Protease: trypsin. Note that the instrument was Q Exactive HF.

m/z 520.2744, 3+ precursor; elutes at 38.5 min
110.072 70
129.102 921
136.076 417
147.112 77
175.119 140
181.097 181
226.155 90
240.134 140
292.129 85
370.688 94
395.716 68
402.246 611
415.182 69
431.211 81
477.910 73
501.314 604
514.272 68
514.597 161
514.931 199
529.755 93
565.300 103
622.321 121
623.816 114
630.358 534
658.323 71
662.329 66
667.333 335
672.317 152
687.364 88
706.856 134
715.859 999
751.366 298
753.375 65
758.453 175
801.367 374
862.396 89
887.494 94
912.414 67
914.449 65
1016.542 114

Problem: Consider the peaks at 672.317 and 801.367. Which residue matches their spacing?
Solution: That is a gap of 129.050, so it matches glutamate (E) (residue mass 129.043).

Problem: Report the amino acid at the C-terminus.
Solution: R, arginine.

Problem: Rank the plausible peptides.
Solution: KPSTEEEKEVGGLR - almost certain

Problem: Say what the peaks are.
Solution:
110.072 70 ?
129.102 921 ?
136.076 417 ?
147.112 77 ?
175.119 140 y1
181.097 181 ?
226.155 90 b2
240.134 140 ?
292.129 85 ?
370.688 94 ?
395.716 68 ?
402.246 611 y4
415.182 69 int. PSTE
431.211 81 ?
477.910 73 ?
501.314 604 y5
514.272 68 precursor-H2O³⁺
514.597 161 precursor-NH3³⁺
514.931 199 precursor-NH3³⁺ M+1
529.755 93 b9²⁺
565.300 103 ?
622.321 121 ?
623.816 114 y11²⁺
630.358 534 y6
658.323 71 y12-H2O²⁺
662.329 66 ?
667.333 335 y12²⁺
672.317 152 b6
687.364 88 ?
706.856 134 y13-H2O²⁺
715.859 999 y13²⁺
751.366 298 ?
753.375 65 ?
758.453 175 y7
801.367 374 b7
862.396 89 ?
887.494 94 y8
912.414 67 ?
914.449 65 ?
1016.542 114 y9

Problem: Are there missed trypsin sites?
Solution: Cleavage did not occur after K8; the total is 1.

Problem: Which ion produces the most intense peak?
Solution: Ion: y13²⁺. m/z: 715.859. Corresponds to the last 13 residues (PSTEEEKEVGGLR), charge 2+.

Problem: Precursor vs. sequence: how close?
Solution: The calculated m/z is 520.2739, so the error is +1.0 ppm.